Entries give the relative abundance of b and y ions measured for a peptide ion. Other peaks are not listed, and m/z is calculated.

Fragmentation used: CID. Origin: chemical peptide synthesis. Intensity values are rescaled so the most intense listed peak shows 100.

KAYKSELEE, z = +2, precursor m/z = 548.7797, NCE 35
[200.139, 6] "b2+"
[246.152, 1] "b4++"
[277.103, 8] "y2+"
[354.190, 2] "b6++"
[363.203, 14] "b3+"
[367.682, 2] "y6++"
[390.187, 8] "y3+"
[410.732, 5] "b7++"
[449.214, 11] "y7++"
[475.253, 100] "b8++"
[484.732, 12] "y8++"
[491.298, 21] "b4+"
[519.230, 7] "y4+"
[578.330, 3] "b5+"
[606.262, 7] "y5+"
[707.372, 18] "b6+"
[734.357, 12] "y6+"
[820.456, 52] "b7+"
[897.420, 59] "y7+"
[949.499, 43] "b8+"
[968.457, 96] "y8+"

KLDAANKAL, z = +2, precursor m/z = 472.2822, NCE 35
[203.139, 25] "y2+"
[242.186, 13] "b2+"
[331.234, 7] "y3+"
[357.213, 28] "b3+"
[371.216, 6] "b7++"
[406.735, 100] "b8++"
[408.235, 5] "y8++"
[428.250, 13] "b4+"
[445.277, 10] "y4+"
[499.287, 13] "b5+"
[516.314, 14] "y5+"
[587.351, 38] "y6+"
[613.330, 12] "b6+"
[702.378, 70] "y7+"
[741.425, 62] "b7+"
[812.462, 3] "b8+"
[815.462, 54] "y8+"

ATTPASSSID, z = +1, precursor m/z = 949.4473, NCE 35
[442.230, 2] "b5+"
[508.225, 6] "y5+"
[529.262, 4] "b6+"
[616.294, 5] "b7+"
[676.315, 100] "y7+"
[703.326, 9] "b8+"
[777.362, 23] "y8+"
[816.410, 29] "b9+"

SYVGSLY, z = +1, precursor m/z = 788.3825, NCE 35
[295.165, 3] "y2+"
[350.171, 3] "b3+"
[382.197, 6] "y3+"
[407.193, 5] "b4+"
[439.219, 12] "y4+"
[494.225, 15] "b5+"
[538.287, 50] "y5+"
[607.309, 100] "b6+"
[701.350, 3] "y6+"

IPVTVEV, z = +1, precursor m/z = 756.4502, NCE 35
[247.129, 3] "y2+"
[310.213, 8] "b3+"
[346.197, 1] "y3+"
[411.260, 22] "b4+"
[447.245, 9] "y4+"
[510.329, 69] "b5+"
[546.313, 3] "y5+"
[639.371, 100] "b6+"
[643.366, 25] "y6+"

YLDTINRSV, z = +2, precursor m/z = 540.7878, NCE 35
[205.118, 5] "y2+"
[277.155, 30] "b2+"
[361.219, 6] "y3+"
[392.182, 18] "b3+"
[402.714, 1] "y7++"
[438.732, 2] "b7++"
[459.256, 5] "y8++"
[475.262, 62] "y4+"
[482.248, 21] "b8++"
[493.229, 15] "b4+"
[588.346, 33] "y5+"
[606.313, 16] "b5+"
[689.394, 23] "y6+"
[720.356, 2] "b6+"
[804.421, 100] "y7+"
[876.457, 10] "b7+"
[917.505, 3] "y8+"
[963.489, 3] "b8+"

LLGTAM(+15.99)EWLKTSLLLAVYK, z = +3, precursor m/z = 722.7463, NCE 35
[227.175, 3] "b2+"
[310.176, 1] "y2+"
[480.282, 3] "y4+"
[568.358, 4] "y10++"
[593.366, 4] "y5+"
[630.836, 2] "b11++"
[674.352, 2] "b12++"
[706.450, 9] "y6+"
[787.437, 1] "b14++"
[819.534, 4] "y7+"
[843.979, 2] "b15++"
[855.979, 3] "y14++"
[879.497, 2] "b16++"
[891.497, 8] "y15++"
[906.566, 2] "y8+"
[929.031, 2] "b17++"
[942.021, 5] "y16++"
[970.532, 100] "y17++"
[1007.614, 2] "y9+"
[1027.074, 5] "y18++"
[1031.523, 3] "b9+"

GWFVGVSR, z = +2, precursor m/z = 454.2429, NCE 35
[175.119, 14] "y1+"
[244.108, 58] "b2+"
[259.158, 2] "y5++"
[262.151, 21] "y2+"
[332.692, 8] "y6++"
[361.219, 22] "y3+"
[391.176, 70] "b3+"
[418.241, 100] "y4+"
[425.732, 22] "y7++"
[490.245, 54] "b4+"
[517.309, 63] "y5+"
[547.266, 14] "b5+"
[646.335, 17] "b6+"
[664.378, 96] "y6+"
[733.367, 5] "b7+"

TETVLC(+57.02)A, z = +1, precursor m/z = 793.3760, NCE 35
[231.098, 2] "b2+"
[250.086, 8] "y2+"
[332.145, 6] "b3+"
[363.170, 50] "y3+"
[431.214, 18] "b4+"
[462.238, 8] "y4+"
[544.298, 96] "b5+"
[563.286, 32] "y5+"
[704.328, 100] "b6+"

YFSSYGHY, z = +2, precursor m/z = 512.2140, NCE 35
[182.081, 3] "y1+"
[311.139, 39] "b2+"
[376.162, 5] "y3+"
[398.171, 6] "b3+"
[421.677, 4] "b7++"
[430.682, 1] "y7++"
[485.203, 1] "b4+"
[539.225, 5] "y4+"
[626.257, 10] "y5+"
[648.266, 1] "b5+"
[713.289, 100] "y6+"
[842.347, 3] "b7+"
[860.357, 4] "y7+"